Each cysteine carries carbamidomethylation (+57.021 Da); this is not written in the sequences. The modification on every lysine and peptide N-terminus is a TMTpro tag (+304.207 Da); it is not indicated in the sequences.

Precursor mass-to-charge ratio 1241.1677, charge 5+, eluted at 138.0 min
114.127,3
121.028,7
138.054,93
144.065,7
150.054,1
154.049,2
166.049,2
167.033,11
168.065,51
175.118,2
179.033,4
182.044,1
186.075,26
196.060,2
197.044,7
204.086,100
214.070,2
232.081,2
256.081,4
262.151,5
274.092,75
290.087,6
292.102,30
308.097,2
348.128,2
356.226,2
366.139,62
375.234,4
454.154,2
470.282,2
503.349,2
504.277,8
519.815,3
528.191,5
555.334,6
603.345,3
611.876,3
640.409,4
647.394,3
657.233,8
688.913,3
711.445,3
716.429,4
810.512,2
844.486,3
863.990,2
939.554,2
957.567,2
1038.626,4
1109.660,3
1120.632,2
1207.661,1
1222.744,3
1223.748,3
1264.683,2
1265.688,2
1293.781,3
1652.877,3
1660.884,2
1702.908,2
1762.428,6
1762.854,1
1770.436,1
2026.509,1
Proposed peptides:
1. VVHAVEVALATFNAESNGSYLQLVEISR, glycosylated (about 2880 Da of glycan, composition uncertain), taking the precursor as the M+1 isotope peak (90%)
Precursor neutral mass: 6200.802 Da
Annotated peaks:
ox HexNAc	204.086
ox HexNAc fragment	138.054
ox HexHexNAc	366.139
ox HexNAc-2H2O	168.065
ox HexNAc-H2O	186.075
y4	504.277
ox HexNAc fragment	144.065
Y1(2+)	1762.428
b8(2+)	555.334
ox Hex2HexNAc	528.191
y2	262.151
y3	375.234
b7	1038.626
b3	640.409
y6	716.429
b9+i	1223.748
b7(2+)	519.815
b9	1222.744
b8	1109.660
b10(2+)	647.394
b4	711.445
y7	844.486
y5	603.345
b10	1293.781
b9(2+)	611.876
b11-H2O(2+)	688.913
b6	939.554
y11+i	1265.688
y1	175.118
y9	1120.632
Y0(2+)	1660.884
b5	810.512
y8	957.567
b6(2+)	470.282
y11	1264.683
b4(2+)	356.226
b2	503.349
b14(2+)	863.990
y10	1207.661
y16-NH3	1762.854

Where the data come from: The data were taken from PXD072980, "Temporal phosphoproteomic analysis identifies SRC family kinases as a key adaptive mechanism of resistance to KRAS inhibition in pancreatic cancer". Organism(s): Homo sapiens. Sample conditions: strain: SW1990; material: pancreatic cancer cells. Protease: trypsin. Recorded with HCD fragmentation (instrument: Orbitrap Exploris 480).